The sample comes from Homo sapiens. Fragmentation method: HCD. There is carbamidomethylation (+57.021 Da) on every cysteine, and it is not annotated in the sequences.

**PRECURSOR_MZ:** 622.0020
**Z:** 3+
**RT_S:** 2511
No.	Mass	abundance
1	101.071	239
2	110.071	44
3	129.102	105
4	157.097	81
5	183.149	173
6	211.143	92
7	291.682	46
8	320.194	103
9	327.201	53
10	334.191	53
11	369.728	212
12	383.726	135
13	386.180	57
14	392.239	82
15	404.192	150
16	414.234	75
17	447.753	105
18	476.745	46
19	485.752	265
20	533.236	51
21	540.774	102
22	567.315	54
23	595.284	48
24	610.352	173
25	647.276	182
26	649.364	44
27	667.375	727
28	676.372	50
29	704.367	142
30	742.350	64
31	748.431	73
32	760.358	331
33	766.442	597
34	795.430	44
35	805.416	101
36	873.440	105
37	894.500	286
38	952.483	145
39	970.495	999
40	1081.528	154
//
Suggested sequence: TPKSPVGVQPILNEHTF
Probability correct: 99%
Mods: none
Calculated mass: 1862.9890 Da
Error: -2.6 ppm
Intensity explained: 90%
Taxon: Homo sapiens
Neutral mass: 1862.984 Da
Identified fragments:
101.07: immonium Q
110.07: immonium H
129.10: internal VG-CO
157.10: internal VG
183.15: internal PI-CO
211.14: internal PI
327.20: b3
334.19: b7(2+)
383.73: b8(2+)
386.18: y3-H2O
404.19: y3
414.23: b4
447.75: b9(2+)
476.75: y8-H2O(2+)
485.75: y8(2+)
533.24: y4
540.77: y9-H2O(2+)
567.32: internal PILNE
610.35: b6
647.28: y5
649.36: b7-H2O
667.38: b7
704.37: internal PILNEH
742.35: y6-H2O
748.43: b8-H2O
760.36: y6
766.44: b8
873.44: y7
894.50: b9
952.48: y8-H2O
970.50: y8
1081.53: y9-NH3